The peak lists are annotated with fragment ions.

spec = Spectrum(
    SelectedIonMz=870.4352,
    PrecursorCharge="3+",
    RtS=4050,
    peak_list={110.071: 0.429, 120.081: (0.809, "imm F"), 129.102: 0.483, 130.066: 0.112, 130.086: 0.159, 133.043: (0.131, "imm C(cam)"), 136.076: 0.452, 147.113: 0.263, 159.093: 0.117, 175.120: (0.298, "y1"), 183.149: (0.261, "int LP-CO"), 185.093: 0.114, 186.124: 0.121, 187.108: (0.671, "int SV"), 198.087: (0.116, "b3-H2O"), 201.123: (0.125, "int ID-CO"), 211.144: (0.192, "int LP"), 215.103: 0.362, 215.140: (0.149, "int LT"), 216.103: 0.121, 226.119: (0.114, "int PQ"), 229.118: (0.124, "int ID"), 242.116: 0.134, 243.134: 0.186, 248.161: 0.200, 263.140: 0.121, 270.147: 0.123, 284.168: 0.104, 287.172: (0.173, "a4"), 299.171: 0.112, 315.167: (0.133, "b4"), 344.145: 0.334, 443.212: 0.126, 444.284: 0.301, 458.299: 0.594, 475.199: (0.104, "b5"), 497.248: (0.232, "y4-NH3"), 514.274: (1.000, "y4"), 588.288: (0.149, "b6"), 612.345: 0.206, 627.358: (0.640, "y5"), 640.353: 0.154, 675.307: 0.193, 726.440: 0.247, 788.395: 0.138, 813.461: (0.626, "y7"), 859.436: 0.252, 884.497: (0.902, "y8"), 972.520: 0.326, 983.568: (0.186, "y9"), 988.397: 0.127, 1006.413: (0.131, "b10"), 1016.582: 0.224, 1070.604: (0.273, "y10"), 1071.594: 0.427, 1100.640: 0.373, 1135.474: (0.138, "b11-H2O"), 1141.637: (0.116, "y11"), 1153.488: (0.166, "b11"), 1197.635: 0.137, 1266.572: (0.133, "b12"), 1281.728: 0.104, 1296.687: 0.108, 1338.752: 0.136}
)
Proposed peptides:
* ASGVC(+57.02)IDSESFLTTASVASVLPQNR (confidence 99%)
Chemical formula: C110H181N31O40S
Theoretical neutral mass: 2608.2803 Da
Explained intensity: 50%
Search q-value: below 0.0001
Protein: Secernin 1 (SCRN1, A0A5F9CBZ6)
Precursor neutral mass: 2608.284 Da
Order not shown by the fragments: A1-V4, D7-S10, S19-V20, P22-N24

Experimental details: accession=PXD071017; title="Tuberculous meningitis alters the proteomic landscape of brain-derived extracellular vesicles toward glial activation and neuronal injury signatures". The material is from Oryctolagus cuniculus. Experimental condition: material: brain-derived extracellular vesicles. The proteins underwent trypsin digestion. The instrument used was Orbitrap Exploris 240.